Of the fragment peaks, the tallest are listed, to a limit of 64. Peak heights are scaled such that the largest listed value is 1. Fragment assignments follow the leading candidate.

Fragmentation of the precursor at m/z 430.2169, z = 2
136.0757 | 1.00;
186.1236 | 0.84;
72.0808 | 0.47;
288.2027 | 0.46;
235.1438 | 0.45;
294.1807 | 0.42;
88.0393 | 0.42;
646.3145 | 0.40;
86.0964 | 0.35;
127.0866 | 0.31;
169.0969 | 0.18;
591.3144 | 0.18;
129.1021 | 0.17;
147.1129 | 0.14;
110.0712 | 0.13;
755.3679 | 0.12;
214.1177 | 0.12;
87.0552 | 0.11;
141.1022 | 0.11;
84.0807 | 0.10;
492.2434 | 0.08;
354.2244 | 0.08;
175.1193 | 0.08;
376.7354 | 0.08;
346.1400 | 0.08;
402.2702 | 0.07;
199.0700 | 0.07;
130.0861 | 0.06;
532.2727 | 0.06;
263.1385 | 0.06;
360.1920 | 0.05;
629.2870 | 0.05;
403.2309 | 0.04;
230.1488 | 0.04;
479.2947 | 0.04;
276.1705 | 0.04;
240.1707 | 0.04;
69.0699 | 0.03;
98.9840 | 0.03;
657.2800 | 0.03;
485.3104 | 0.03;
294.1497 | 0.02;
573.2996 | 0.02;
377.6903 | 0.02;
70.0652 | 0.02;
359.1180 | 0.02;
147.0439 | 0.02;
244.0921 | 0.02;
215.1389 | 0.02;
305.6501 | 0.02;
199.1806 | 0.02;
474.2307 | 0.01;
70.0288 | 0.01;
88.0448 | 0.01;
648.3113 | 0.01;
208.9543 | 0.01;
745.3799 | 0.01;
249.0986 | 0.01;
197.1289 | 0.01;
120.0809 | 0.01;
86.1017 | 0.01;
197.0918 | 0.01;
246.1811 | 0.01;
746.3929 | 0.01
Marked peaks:
175.1193: y1 +R
288.2027: y2 +L
403.2309: y3 +D
532.2727: y4 +E
646.3145: y5 +N
745.3799: y6 +V
214.1177: b2 +NV
629.2870: y5-NH3
197.0918: b2-NH3
87.0552: a1
186.1236: a2
359.1180: int(NED)
72.0808: Imm-V
86.0964: Imm-L/I
88.0393: Imm-D
Matches: {"NVNEDLR": 0.99}
Modified residues: none; Formula: C34H58N12O14; Monoisotopic mass: 858.4195 Da; Precursor neutral mass: 858.419 Da

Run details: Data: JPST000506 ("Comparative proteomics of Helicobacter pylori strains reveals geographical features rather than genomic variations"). Experimental condition: organism: Helicobacter pylori. Proteolysis was carried out with trypsin.